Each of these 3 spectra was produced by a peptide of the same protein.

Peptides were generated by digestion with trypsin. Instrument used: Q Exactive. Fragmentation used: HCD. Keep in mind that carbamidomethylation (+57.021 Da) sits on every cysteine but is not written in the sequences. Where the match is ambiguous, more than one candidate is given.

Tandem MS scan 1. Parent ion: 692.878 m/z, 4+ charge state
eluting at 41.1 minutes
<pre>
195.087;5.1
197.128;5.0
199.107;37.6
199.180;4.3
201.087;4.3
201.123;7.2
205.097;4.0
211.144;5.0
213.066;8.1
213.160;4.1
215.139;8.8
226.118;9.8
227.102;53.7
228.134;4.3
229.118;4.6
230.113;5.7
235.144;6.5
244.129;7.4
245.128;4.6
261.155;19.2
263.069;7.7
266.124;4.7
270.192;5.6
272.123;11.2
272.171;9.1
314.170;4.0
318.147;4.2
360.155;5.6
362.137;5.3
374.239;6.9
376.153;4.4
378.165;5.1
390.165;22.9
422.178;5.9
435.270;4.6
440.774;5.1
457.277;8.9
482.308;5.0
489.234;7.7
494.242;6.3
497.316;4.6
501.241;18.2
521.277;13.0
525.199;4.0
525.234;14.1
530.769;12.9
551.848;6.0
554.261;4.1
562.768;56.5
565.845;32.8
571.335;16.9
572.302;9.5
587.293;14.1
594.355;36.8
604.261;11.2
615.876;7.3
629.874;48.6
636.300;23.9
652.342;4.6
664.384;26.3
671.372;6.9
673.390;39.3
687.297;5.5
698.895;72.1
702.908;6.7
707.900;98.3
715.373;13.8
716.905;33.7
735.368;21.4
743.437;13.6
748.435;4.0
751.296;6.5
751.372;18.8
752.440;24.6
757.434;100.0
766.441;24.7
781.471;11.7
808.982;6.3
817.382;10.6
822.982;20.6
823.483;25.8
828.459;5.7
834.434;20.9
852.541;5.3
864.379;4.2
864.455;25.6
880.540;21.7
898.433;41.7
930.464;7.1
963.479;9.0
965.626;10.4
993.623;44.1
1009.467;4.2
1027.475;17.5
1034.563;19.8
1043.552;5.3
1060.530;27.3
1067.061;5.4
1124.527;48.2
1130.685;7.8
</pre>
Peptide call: RLPGFPIVLHGASSVIPEYVDM[Oxidation]INK
Est. probability: 0.99
Labelled peaks: 261.155 y(2) +NK, 374.239 y(3) +I, 521.277 y(4) +M[Oxidation], 636.300 y(5) +D, 735.368 y(6) +V, 898.433 y(7) +Y, 1027.475 y(8) +E, 1124.527 y(9) +P, 562.768 y(9) 2+, 270.192 b(2) +RL, 571.335 b(5) +PGF, 781.471 b(7) +PI, 880.540 b(8) +V, 440.774 b(8) 2+, 993.623 b(9) +L, 497.316 b(9) 2+, 1130.685 b(10) +H, 565.845 b(10) 2+, 594.355 b(11) 2+ +G, 629.874 b(12) 2+ +A, 673.390 b(13) 2+ +S, 716.905 b(14) 2+ +S, 766.441 b(15) 2+ +V, 822.982 b(16) 2+ +I, 244.129 y(2)-NH3, 457.277 y(4)-CH4SO, 572.302 y(5)-CH4SO, 671.372 y(6)-CH4SO, 834.434 y(7)-CH4SO, 963.479 y(8)-CH4SO, 1009.467 y(8)-H2O, 1060.530 y(9)-CH4SO, 530.769 y(9)-CH4SO 2+, 664.384 b(13)-H2O 2+, 707.900 b(14)-H2O 2+, 757.434 b(15)-H2O 2+, 852.541 a(8), 965.626 a(9), 195.087 int(HG), 199.107 int(PE-CO), 205.097 int(GF), 211.144 int(LP), 213.160 int(IV), 227.102 int(PE), 228.134 int(IN), 245.128 int(FP), 263.069 int(DM[Oxidation]), 266.124 int(HGA), 362.137 int(VDM[Oxidation]), 376.153 int(DM[Oxidation]I), 378.165 int(YVD), 390.165 int(PEY), 489.234 int(PEYV), 525.199 int(YVDM[Oxidation]), 604.261 int(PEYVD), 751.296 int(PEYVDM[Oxidation]), 823.483 b(16) 2+ M+1

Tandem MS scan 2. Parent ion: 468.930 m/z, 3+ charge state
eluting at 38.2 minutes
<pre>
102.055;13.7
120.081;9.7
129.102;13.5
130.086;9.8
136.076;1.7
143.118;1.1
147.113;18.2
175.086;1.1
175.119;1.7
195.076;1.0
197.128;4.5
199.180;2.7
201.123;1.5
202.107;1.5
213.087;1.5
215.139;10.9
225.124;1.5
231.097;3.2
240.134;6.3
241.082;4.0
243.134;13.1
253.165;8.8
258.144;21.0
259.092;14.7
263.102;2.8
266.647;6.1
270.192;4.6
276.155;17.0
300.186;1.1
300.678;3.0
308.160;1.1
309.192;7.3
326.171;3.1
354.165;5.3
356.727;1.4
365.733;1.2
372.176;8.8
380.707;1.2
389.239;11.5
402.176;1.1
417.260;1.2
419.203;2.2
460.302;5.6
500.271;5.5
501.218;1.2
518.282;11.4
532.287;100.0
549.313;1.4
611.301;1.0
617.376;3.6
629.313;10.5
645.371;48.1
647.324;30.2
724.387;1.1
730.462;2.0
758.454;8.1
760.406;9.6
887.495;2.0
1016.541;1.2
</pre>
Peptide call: LRFDILEEIEK
Est. probability: 0.99
Labelled peaks: 147.113 y(1) +K, 276.155 y(2) +E, 389.239 y(3) +I, 518.282 y(4) +E, 647.324 y(5) +E, 760.406 y(6) +L, 380.707 y(6) 2+, 270.192 b(2) +LR, 417.260 b(3) +F, 532.287 b(4) +D, 266.647 b(4) 2+, 645.371 b(5) +I, 758.454 b(6) +L, 887.495 b(7) +E, 1016.541 b(8) +E, 129.102 y(1)-H2O, 130.086 y(1)-NH3, 258.144 y(2)-H2O, 500.271 y(4)-H2O, 629.313 y(5)-H2O, 253.165 b(2)-NH3, 617.376 a(5), 730.462 a(6), 215.139 int(LE-CO), 225.124 int(LE-H2O), 231.097 int(EE-CO), 241.082 int(EE-H2O), 243.134 int(LE), 259.092 int(EE), 263.102 int(FD), 354.165 int(LEE-H2O), 372.176 int(LEE), 419.203 int(RFD), 501.218 int(EEIE), 102.055 E immonium, 120.081 F immonium

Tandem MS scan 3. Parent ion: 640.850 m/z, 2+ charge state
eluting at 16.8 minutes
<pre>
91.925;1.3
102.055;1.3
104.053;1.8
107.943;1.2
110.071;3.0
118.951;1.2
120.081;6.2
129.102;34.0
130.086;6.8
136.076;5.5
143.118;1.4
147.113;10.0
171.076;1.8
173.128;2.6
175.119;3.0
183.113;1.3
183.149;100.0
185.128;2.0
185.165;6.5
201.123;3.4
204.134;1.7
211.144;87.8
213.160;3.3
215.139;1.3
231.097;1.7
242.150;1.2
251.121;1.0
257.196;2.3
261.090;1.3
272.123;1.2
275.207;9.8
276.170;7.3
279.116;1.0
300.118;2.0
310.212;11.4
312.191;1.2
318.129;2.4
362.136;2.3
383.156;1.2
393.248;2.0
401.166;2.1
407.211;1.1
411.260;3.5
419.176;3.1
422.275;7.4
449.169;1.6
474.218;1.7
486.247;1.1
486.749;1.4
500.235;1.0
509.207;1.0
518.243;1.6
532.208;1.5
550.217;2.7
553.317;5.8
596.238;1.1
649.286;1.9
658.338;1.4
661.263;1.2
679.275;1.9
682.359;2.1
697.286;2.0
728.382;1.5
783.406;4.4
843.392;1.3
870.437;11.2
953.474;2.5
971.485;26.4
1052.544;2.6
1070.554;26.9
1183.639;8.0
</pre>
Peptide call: PLVTSTEMFKK
Est. probability: 0.99
Labelled peaks: 147.113 y(1) +K, 275.207 y(2) +K, 422.275 y(3) +F, 553.317 y(4) +M, 682.359 y(5) +E, 783.406 y(6) +T, 870.437 y(7) +S, 971.485 y(8) +T, 486.247 y(8) 2+, 1070.554 y(9) +V, 1183.639 y(10) +L, 211.144 b(2) +PL, 310.212 b(3) +V, 411.260 b(4) +T, 728.382 b(7) +STE, 129.102 y(1)-H2O, 130.086 y(1)-NH3, 257.196 y(2)-H2O, 953.474 y(8)-H2O, 1052.544 y(9)-H2O, 393.248 b(4)-H2O, 183.149 a(2), 173.128 int(VT-CO), 183.113 int(VT-H2O), 185.165 int(LV-CO), 201.123 int(VT), 213.160 int(LV), 231.097 int(TE), 251.121 int(MF-CO), 261.090 int(EM), 276.170 int(FK), 279.116 int(MF), 300.118 int(STE-H2O), 318.129 int(STE), 362.136 int(TEM), 407.211 int(MFK), 419.176 int(TSTE), 449.169 int(STEM), 509.207 int(TEMF), 102.055 E immonium, 104.053 M immonium, 120.081 F immonium, 486.749 y(8) 2+ M+1

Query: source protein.
Fructose-bisphosphate aldolase (Cthe_0349, A3DCA8, Acetivibrio thermocellus).

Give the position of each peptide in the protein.
PLVTSTEMFKK (2-12), LRFDILEEIEK (191-201), RLPGFPIVLHGASSVIPEYVDMINK (202-226).

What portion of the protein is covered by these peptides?
Covered residues: 47/309 (15%).